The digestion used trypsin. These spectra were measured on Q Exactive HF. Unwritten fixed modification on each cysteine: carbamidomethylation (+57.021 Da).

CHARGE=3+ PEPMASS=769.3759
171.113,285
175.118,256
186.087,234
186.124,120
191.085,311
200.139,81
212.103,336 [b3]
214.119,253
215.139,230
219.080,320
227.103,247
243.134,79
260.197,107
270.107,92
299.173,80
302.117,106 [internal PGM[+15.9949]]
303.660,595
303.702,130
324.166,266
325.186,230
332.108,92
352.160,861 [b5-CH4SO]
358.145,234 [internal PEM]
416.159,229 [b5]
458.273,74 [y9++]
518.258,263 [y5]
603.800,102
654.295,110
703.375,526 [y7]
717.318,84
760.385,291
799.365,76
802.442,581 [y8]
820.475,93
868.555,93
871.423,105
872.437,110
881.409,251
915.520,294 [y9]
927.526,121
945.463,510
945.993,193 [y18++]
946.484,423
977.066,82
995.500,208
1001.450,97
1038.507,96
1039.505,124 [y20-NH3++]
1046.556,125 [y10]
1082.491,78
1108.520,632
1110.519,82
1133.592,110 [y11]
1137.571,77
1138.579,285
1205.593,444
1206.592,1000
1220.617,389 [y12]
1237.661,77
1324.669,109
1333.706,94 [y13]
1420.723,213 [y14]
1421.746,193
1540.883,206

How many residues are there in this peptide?
23 amino acid residues.

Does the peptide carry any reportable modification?
Yes, it carries oxidation on M5.

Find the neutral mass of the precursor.
It comes to 2305.106 Da, via (m/z − 1.00728) × 3.

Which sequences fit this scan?
GGPGM[+15.9949]PEMLSLSSMIVGKGQGEK
Match confidence: 0.98

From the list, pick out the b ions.
b3 and b5.

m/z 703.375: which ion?
The peak at m/z 703.375 is the ion y7, which here means the last 7 residues (GKGQGEK), charge 1+.

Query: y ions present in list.
y5, y7, y8, y9, y10, y11, y12, y13, y14 and y18.

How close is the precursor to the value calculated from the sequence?
The calculated value is m/z 769.3778, and the resulting error is -2.5 ppm.